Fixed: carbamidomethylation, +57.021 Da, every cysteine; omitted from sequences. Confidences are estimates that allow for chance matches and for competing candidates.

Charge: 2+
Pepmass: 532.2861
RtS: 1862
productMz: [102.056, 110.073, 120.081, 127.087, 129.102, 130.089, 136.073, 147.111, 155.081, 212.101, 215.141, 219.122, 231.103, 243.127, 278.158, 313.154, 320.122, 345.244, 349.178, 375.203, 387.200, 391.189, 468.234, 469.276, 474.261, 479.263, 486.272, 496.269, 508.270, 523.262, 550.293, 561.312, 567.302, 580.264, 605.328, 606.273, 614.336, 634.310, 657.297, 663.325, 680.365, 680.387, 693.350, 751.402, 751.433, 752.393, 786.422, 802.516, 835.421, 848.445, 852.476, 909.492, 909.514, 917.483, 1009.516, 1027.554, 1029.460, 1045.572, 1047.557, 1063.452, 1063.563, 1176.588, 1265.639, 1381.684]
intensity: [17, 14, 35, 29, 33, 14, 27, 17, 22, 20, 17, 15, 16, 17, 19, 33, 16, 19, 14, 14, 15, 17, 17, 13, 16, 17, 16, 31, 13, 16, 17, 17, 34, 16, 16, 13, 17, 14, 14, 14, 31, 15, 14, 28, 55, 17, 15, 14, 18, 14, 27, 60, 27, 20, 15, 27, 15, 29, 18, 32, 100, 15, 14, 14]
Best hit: GPGTALAFAMK
Posterior probability: 99%
Modifications: none; Elemental formula: C48H78N12O13S; Monoisotopic mass: 1062.5532 Da; Mass error: +4.2 ppm; Share of listed intensity explained: 36%
Assignments: 120.08 (immonium F); 127.09 (a2); 129.10 (y1-H2O); 130.09 (y1-NH3); 147.11 (y1); 155.08 (b2); 212.10 (b3); 278.16 (y2); 313.15 (b4); 479.26 (b6-H2O); 496.27 (y4); 550.29 (b7-H2O); 567.30 (y5); 680.39 (y6); 751.43 (y7); 786.42 (b9); 852.48 (y8); 909.49 (y9)

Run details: The specimen is from Schistosoma haematobium. First in-depth proteomic characterisation of Schistosoma haematobium extracts that interact with the host: adult excretory/secretory products, adult tegument, egg excretory/secretory products and soluble egg antigens. Adult ES, tegument and egg ES were fractionated by OFFGEL electrophoresis into 24 fractions per replicate, while soluble egg antigen samples were digested in solution; numbers of replicates differ between extracts. Experimental condition: strain: Egyptian strain. Enzyme: trypsin. The experiment used TripleTOF 5600 as its mass spectrometer.